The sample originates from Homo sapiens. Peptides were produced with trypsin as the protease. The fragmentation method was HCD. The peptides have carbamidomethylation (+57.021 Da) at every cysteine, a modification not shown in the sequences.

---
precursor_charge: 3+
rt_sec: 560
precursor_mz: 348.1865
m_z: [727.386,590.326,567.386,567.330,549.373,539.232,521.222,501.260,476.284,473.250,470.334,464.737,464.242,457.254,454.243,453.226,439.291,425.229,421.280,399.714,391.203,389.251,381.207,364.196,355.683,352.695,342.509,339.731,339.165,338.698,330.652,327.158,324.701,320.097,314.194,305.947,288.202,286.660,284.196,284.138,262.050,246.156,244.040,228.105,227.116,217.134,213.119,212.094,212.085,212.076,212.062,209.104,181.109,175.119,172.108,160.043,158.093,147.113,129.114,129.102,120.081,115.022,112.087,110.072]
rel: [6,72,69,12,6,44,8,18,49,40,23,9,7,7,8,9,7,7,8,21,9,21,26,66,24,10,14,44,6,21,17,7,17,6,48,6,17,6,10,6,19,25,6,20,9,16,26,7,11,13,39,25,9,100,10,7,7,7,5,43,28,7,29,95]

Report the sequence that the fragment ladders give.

Precursor neutral mass is 1041.538 Da (m/z 348.1865, charge state 3+).

Beginning at water plus a proton (19.018), read the y ions from the C-terminus:
y1 175.119: +156.101 = R
y2 288.202: +113.083 = L/I
y3 389.251: +101.049 = T
y4 476.284: +87.033 = S
y5 590.326: +114.042 = N
y6 727.386: +137.060 = H
Spacing between the final y ion and MH+: 315.16 = a gap that this step does not resolve

That gives [gap 315.16]HNSTLR; these steps do not settle the rest. L stands for leucine or isoleucine, which have the same mass.

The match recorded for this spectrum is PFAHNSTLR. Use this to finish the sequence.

315.16 = PFA (calculated 315.158)
Calculated mass 1041.536 Da; observed 1041.538 Da.

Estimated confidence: secure
Fragment ions:
110.072 → H immonium
112.087 → R-NH3 immonium
120.081 → F immonium
129.114 → R immonium
158.093 → y1-NH3
175.119 → y1
181.109 → int(AH-CO)
209.104 → int(AH)
217.134 → a2
227.116 → b4++
284.138 → b5++
286.660 → y5-H2O++
288.202 → y2
342.509 → precursor-NH3+++
355.683 → y6-NH3++
364.196 → y6++
389.251 → y3
391.203 → y7-NH3++
399.714 → y7++
425.229 → a4
453.226 → b4
464.242 → y8-H2O++
464.737 → y8-NH3++
473.250 → y8++
476.284 → y4
590.326 → y5
727.386 → y6